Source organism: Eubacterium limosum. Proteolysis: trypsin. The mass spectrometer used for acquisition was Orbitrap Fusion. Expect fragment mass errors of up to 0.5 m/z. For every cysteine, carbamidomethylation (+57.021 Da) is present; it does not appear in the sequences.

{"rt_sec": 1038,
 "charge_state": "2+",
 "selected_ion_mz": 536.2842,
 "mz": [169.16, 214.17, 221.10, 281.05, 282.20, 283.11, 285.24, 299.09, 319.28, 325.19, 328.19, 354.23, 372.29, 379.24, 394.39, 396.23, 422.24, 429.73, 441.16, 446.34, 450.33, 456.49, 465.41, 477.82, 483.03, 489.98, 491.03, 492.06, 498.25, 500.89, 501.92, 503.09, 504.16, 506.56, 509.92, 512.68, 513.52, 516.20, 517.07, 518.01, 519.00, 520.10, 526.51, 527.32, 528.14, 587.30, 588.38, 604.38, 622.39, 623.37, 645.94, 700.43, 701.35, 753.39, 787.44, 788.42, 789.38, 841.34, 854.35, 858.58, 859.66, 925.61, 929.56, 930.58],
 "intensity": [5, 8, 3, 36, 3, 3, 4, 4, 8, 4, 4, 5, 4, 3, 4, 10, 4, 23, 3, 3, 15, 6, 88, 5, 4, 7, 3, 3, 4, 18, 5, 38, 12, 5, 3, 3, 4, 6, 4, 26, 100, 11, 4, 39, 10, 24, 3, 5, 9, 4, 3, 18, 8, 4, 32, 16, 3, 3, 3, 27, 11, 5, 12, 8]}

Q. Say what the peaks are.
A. {"319.28": "y3 +TAK", "450.33": "y4 +M", "587.30": "y5 +H", "700.43": "y6 +I", "787.44": "y7 +S", "858.58": "y8 +A", "429.73": "y8²⁺", "929.56": "y9 +A", "465.41": "y9²⁺", "500.89": "y10²⁺ +A", "214.17": "b3 +AAA", "285.24": "b4 +A", "372.29": "b5 +S", "622.39": "b7 +IH", "753.39": "b8 +M", "925.61": "b10 +TA", "354.23": "b5-H2O", "604.38": "b7-H2O", "527.32": "p-H2O²⁺", "588.38": "y5+i", "623.37": "b7+i", "701.35": "y6+i", "788.42": "y7+i", "859.66": "y8+i", "930.58": "y9+i"}

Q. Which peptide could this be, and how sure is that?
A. AAAASIHMTAK (secure)

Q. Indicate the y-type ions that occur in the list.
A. y3, y4, y5, y6, y7, y8, y9 and y10.

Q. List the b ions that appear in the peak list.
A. b3, b4, b5, b7, b8 and b10.

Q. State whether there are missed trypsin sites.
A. No site was missed.

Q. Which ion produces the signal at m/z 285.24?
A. The peak at m/z 285.24 is b4: the first 4 residues (AAAA), charge 1+.